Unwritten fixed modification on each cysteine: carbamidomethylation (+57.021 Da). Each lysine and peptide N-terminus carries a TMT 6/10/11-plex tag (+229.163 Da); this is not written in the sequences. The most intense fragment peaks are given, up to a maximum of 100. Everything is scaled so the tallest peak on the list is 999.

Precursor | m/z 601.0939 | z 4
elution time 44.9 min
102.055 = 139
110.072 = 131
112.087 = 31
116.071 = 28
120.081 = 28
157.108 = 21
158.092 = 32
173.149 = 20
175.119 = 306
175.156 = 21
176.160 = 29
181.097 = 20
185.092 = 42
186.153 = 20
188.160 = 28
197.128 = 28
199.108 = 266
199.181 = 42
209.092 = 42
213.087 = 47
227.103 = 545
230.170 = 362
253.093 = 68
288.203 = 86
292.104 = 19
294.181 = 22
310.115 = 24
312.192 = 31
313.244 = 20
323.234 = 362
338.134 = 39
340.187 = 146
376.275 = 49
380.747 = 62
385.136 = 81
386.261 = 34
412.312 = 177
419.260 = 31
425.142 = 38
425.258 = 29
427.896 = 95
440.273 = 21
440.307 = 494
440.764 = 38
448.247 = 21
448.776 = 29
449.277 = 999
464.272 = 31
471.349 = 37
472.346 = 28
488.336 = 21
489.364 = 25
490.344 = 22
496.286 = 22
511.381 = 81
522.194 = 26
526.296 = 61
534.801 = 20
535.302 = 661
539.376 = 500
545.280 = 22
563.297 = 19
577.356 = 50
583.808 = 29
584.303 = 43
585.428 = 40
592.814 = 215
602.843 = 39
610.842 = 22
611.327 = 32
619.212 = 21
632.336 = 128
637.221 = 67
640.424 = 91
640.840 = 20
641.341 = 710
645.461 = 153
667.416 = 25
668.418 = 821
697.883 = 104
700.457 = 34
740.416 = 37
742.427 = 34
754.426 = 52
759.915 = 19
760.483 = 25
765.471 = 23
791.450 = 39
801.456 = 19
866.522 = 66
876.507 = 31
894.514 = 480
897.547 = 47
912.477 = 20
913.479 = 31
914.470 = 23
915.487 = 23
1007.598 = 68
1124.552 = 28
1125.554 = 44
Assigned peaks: 175.119 (y1+ +R) | 645.461 (y3+ +LK) | 323.234 (y3++) | 760.483 (y4+ +D) | 380.747 (y4++) | 897.547 (y5+ +H) | 449.277 (y5++) | 535.302 (y7++ +GD) | 592.814 (y8++ +D) | 641.341 (y9++ +P) | 427.896 (y9+++) | 697.883 (y10++ +L) | 754.426 (y11++ +I) | 440.307 (b2+ +PI) | 539.376 (b3+ +V) | 668.418 (b4+ +E) | 765.471 (b5+ +P) | 894.514 (b6+ +E) | 1007.598 (b7+ +I) | 157.108 (y1-H2O+) | 158.092 (y1-NH3+) | 440.273 (y5-H2O++) | 440.764 (y5-NH3++) | 526.296 (y7-H2O++) | 583.808 (y8-H2O++) | 584.303 (y8-NH3++) | 632.336 (y9-H2O++) | 876.507 (b6-H2O+) | 412.312 (a2+) | 511.381 (a3+) | 640.424 (a4+) | 866.522 (a6+) | 185.092 (int PD-CO) | 199.108 (int EP-CO) | 209.092 (int EP-H2O) | 213.087 (int PD) | 227.103 (int EP) | 253.093 (int DH) | 310.115 (int GDH) | 340.187 (int PEI) | 385.136 (int PDGD) | 425.142 (int DGDH) | 471.349 (int LK) | 522.194 (int PDGDH) | 637.221 (int PDGDHD) | 102.055 (Imm-E) | 110.072 (Imm-H) | 112.087 (Imm-R-NH3) | 230.170 (intact tag)
Peptide candidates:
#1 PIVEPEILPDGDHDLKR (confidence 0.99)
Mods: only the fixed ones
Molecular formula: C102[13C]8H179N25[15N]2O32
Calculated mass: 2400.3419 Da
Precursor mass error: +1.9 ppm
Matched intensity: 86%
Cleavage: one end was not made by the enzyme

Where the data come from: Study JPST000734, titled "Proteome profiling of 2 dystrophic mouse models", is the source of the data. The sample was sourced from Mus musculus. Muscle cryosections lysed in SDS, filter-aided digestion with trypsin, TMT10plex labelling, IPG-IEF pH 3.7-4.9 peptide fractionation; nanoLC C18 with DMSO/formic acid gradient, Q Exactive data-dependent top-5 HCD. The sample: strain: C57BL/6 background; material: tibialis anterior muscle; health: mixed: healthy and Duchenne muscular dystrophy models; time: 16 weeks of age; multiplexed genotypes: wild type, mdx, mdx52 (3 mice each); fraction: IEF fraction 45. Proteins were digested with trypsin. Fragmentation by HCD; spectra measured on Q Exactive.